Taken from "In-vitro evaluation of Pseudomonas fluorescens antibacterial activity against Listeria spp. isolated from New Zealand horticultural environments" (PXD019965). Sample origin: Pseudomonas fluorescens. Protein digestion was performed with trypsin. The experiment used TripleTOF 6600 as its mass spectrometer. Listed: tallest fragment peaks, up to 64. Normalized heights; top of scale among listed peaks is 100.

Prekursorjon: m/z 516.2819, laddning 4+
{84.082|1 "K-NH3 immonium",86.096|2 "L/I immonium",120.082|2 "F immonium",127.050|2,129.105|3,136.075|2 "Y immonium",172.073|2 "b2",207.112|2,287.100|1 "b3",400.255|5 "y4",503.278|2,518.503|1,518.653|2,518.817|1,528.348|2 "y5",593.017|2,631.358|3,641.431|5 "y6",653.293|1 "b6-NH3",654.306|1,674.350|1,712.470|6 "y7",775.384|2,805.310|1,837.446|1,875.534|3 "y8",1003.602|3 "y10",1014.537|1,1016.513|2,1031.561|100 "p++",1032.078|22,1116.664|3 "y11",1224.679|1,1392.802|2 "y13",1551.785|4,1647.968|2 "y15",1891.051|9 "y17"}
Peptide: GNDQVRFELGAYALKPGVK
P(correct): 0.99
Formula: C93H148N26O27 | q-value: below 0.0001 | Precursor neutral mass: 2061.098 Da | Residues the ladder does not order: G1-N2, V5-R6, F7-E8, G10-A11, P16-K19